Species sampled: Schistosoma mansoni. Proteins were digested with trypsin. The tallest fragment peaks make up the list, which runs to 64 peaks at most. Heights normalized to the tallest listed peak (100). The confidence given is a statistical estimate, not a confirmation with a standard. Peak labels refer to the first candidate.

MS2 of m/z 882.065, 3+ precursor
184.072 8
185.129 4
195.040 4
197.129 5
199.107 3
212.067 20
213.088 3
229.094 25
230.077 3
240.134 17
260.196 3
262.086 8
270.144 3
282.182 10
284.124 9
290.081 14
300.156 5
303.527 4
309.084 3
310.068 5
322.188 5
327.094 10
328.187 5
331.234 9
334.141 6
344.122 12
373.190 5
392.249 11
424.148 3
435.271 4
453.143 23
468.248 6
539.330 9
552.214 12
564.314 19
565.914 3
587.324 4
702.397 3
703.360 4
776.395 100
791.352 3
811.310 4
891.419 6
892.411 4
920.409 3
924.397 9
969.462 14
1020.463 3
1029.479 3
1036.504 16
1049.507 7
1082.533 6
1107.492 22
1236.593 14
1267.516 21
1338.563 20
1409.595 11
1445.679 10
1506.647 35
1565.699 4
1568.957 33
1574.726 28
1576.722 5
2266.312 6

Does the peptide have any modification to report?
Yes. Modification list: carbamidomethylation on C1 and carbamidomethylation on C13.

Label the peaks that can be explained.
199.107,int. TP
213.088,int. DP
240.134,int. PAA
262.086,a2
270.144,int. TPA
290.081,b2
322.188,y2
373.190,int. MQL
435.271,y3
453.143,b3
552.214,b4
564.314,y4
776.395,y6
811.310,b6
891.419,y7
924.397,b7
1020.463,y8
1107.492,y9
1267.516,y10
1338.563,y11
1409.595,y12
1506.647,y13

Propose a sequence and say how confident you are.
C(+57.02)EYVMQLITPAAC(+57.02)SEDPDELFR 99%
Probably co-isolated: NNDPALADFIESEFLHEQEDAIK (3+, m/z 882.41): b2 229.094, y2 260.196, y3 331.234, b3 344.122, y6 703.360, y8 969.462, y13 1574.726